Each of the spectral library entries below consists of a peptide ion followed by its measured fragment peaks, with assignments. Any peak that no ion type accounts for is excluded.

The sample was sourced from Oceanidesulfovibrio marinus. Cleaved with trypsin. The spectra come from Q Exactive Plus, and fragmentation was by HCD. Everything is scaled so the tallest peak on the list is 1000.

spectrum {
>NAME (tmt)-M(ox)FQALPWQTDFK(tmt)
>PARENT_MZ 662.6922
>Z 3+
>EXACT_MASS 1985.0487
101.071 403 Q immonium; 120.081 437 F immonium;
159.091 136 W immonium; 230.170 396 whole tag;
376.275 1000 y1; 523.343 390 y2;
638.370 184 y3; 652.333 111 b3;
659.368 144 b4-CH4SO; 723.369 367 b4;
739.417 309 y4; 772.454 171 b5-CH4SO;
808.457 79 a5; 836.453 370 b5;
850.447 78 y5-NH3; 867.472 91 y5;
1150.603 128 y7
}
Match confidence: 0.99

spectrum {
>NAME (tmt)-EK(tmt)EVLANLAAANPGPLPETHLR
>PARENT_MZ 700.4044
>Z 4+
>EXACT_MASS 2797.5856
110.071 52 H immonium; 143.081 56 AA internal;
155.081 146 PG internal; 175.118 73 y1;
183.149 195 PL-CO internal; 186.087 73 AN internal;
211.144 84 PL internal; 212.103 116 NP internal;
230.170 129 whole tag; 252.134 82 PGP internal;
257.124 49 AAN internal; 365.217 78 PGPL internal;
376.705 178 y6++; 472.794 51 b4++;
481.773 72 y8++; 510.285 80 y9++;
526.309 71 y4; 529.335 109 b5++;
558.811 454 y10++; 564.854 151 b6++;
621.876 1000 b7++; 678.418 679 b8++;
696.149 46 precursor-NH3++++; 696.398 77 precursor-NH3++++ iso1;
696.648 96 precursor-NH3++++ iso2; 713.936 718 b9++;
749.455 657 b10++; 752.404 608 y6;
784.973 320 b11++; 841.994 202 b12++;
962.540 414 y8; 1019.561 180 y9;
1116.615 341 y10
}
Match confidence: 0.99

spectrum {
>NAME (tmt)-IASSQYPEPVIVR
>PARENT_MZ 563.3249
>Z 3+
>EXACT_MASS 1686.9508
101.071 63 Q immonium; 136.076 1000 Y immonium;
169.133 43 PV-CO internal; 175.119 95 y1;
197.128 63 PV internal; 198.087 33 SQ-H2O internal;
199.107 185 PE-CO internal; 216.098 15 SQ internal;
227.102 212 PE internal; 230.170 96 whole tag;
274.187 27 y2; 292.199 94 y5++;
310.212 46 PVI internal; 315.259 20 a1;
343.253 77 b1; 370.244 21 y3-NH3;
387.270 49 y3; 396.242 16 y7-H2O++;
405.247 63 y7++; 414.290 81 b2;
423.222 18 PEPV internal; 473.326 20 a3;
483.311 33 b3-H2O; 486.339 28 y4;
501.323 139 b3; 560.361 19 a4;
566.366 26 y5-NH3; 570.344 110 b4-H2O;
583.392 544 y5; 588.354 130 b4;
688.418 118 a5; 694.425 21 y6-H2O;
698.403 98 b5-H2O; 712.435 48 y6;
716.413 484 b5; 792.466 15 y7-NH3;
809.487 523 y7; 851.479 38 a6;
879.477 95 b6; 972.552 51 y8
}
Match confidence: 0.99

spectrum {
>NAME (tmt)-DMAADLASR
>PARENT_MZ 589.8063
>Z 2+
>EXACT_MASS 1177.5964
104.053 378 M immonium; 112.087 122 R-NH3 immonium;
158.092 243 y1-NH3; 175.119 563 y1;
230.170 727 whole tag; 245.124 247 y2-NH3;
316.161 99 y3-NH3; 345.197 296 b1;
446.271 999 y4; 476.236 180 b2;
547.275 123 b3; 580.800 243 precursor-H2O++;
618.311 98 b4; 733.338 1000 b5;
834.412 221 y8; 846.425 172 b6;
917.461 90 b7
}
Match confidence: 0.99